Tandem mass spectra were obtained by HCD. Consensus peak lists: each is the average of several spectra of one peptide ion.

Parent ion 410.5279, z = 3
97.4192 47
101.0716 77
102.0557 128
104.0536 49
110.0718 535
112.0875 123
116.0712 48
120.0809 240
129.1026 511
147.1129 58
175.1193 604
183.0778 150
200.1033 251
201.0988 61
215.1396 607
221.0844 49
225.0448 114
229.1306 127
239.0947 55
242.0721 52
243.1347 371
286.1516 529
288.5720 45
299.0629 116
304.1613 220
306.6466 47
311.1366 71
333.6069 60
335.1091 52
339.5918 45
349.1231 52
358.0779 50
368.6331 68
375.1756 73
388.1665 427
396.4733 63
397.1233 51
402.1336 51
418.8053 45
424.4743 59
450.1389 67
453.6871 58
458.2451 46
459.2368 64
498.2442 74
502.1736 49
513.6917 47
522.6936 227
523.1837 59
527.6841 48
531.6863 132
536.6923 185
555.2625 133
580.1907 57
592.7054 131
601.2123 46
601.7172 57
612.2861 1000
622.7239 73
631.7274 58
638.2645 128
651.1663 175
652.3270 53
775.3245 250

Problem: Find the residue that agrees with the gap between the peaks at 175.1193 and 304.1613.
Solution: The interval measures 129.0420 and matches glutamate (E), residue mass 129.0426.

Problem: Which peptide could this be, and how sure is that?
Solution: LEM[+15.9949]ERNHER [high]

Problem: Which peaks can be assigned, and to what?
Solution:
Imm-E: 102.0557
Imm-M: 104.0536
Imm-H: 110.0718
Imm-R-NH3: 112.0875
y1: 175.1193
a2: 215.1396
b2: 243.1347
y2-H2O: 286.1516
y2: 304.1613
y4: 555.2625

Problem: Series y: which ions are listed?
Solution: y1, y2 and y4.

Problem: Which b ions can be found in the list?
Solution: b2.